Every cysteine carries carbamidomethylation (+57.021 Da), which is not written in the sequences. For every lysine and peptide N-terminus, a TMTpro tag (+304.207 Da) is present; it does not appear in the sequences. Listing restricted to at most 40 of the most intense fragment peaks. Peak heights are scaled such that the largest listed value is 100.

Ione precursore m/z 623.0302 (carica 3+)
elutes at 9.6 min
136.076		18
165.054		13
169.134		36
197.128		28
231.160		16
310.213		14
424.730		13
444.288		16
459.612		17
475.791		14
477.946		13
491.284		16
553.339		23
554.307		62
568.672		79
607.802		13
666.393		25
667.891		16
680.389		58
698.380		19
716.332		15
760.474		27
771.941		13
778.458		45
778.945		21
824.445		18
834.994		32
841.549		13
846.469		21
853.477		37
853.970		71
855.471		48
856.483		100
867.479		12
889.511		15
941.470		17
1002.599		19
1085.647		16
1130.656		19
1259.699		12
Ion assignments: 491.284 -> y4 | 760.474 -> y6 +LR | 889.511 -> y7 +E | 1002.599 -> y8 +L | 1130.656 -> y9 +Q | 1259.699 -> y10 +E | 231.160 -> b1(2+) +R | 554.307 -> b6(2+) | 424.730 -> b4-NH3(2+) | 680.389 -> b8-NH3(2+) | 778.458 -> b10-NH3(2+) | 834.994 -> b11-NH3(2+) | 310.213 -> PVL internal | 136.076 -> imm Y
Suggested sequence: RFEQLELRPVLY, 99%
Modifications: only the fixed ones | Chemical formula: C81[13C]7H140N20[15N]2O22 | Precursor error: -0.0 ppm | Bonds covered: 7 of 11 | Observed mass: 1866.069 Da | Termini: one end was not made by the enzyme | Order not fixed by the main ion series: L7-R8, P9-Y12

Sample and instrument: The biological source of the sample is Homo sapiens. Sample conditions: run type: fraction series; material: spinal cord tissue; extract: high-pH reversed-phase peptide fraction; fraction: 06. Protease for the digest: trypsin. Fragmentation by HCD; spectra measured on Orbitrap Astral.